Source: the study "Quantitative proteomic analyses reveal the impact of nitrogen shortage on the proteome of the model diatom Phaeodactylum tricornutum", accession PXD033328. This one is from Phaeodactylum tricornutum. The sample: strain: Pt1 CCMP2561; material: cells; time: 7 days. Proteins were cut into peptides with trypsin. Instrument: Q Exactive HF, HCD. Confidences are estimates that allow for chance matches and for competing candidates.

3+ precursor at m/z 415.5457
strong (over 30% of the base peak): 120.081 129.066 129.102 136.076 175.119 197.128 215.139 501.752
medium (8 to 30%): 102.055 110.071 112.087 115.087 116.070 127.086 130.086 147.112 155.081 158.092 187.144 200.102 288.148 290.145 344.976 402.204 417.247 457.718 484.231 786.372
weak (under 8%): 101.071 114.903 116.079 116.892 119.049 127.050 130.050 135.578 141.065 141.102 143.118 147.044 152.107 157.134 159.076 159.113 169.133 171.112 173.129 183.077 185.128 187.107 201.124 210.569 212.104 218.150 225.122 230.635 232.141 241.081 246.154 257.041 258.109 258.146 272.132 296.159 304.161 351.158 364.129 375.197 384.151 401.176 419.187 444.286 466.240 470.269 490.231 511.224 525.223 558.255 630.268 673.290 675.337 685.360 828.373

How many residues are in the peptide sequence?
10 amino acid residues.

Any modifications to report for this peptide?
The answer is no.

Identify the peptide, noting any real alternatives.
EIAQLDREDR
Reliability: 99%
Lower-ranked matches: none in contention

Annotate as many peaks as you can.
ion	m/z
y1	175.119
y8^2+	501.752
a2	215.139
y4^2+	288.148
y6^2+	402.204
a1	102.055
y2	290.145
y1-NH3	158.092
imm(R-NH3)	112.087
y6-NH3	786.372
y7-NH3^2+	457.718
imm(Q)	101.071
y3	419.187
y3-H2O	401.176
y5-NH3	673.290
b2-H2O	225.122
y2-H2O	272.132
y4-NH3	558.255
b3-H2O	296.159

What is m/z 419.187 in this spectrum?
m/z 419.187, ion y3, the last 3 residues (EDR), charge 1+.